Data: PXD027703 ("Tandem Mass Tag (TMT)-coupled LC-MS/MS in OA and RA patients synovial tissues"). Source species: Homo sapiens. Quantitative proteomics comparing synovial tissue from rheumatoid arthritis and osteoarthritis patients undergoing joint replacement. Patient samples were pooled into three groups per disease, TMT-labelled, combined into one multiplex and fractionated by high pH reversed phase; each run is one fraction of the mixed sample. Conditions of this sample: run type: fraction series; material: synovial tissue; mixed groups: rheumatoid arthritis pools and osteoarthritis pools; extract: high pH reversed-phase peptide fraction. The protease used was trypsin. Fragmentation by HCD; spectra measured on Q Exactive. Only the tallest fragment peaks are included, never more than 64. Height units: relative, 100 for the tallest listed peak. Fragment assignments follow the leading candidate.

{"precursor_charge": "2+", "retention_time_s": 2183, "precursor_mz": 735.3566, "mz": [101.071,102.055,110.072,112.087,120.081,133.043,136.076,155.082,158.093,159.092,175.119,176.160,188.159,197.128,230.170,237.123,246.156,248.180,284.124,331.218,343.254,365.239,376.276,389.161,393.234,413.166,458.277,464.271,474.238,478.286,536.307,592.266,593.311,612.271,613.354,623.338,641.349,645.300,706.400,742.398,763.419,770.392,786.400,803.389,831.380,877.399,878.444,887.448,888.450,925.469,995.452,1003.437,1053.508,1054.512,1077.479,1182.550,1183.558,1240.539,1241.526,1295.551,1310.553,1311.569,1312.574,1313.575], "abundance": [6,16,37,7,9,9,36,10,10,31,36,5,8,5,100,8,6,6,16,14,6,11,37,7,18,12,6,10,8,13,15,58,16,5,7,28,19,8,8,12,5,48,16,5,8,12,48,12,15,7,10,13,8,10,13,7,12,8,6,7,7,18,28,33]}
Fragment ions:
imm. E	102.055
imm. R-NH3	112.087
imm. C(cam)	133.043
imm. Y	136.076
y1-NH3	158.093
imm. W	159.092
y1	175.119
whole tag	230.170
y2	246.156
a1	365.239
y3-NH3	389.161
b1	393.234
b2	464.271
y4	592.266
b3	593.311
b4	706.400
b5	763.419
y7	877.399
b6	878.444
y9	1077.479
Sequence: [TMT6plex]-YAELGDWC[Carbamidomethyl]AR
Est. probability: 0.99
Monoisotopic mass: 1468.6972 Da | Mass error: +1.0 ppm | Bonds covered: 8 of 9 | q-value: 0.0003 | From protein: N-acylglucosamine 2-epimerase (RENBP, P51606) | Residues: 213-222 | Organism: Homo sapiens | Residues the ladder does not order: W7-C8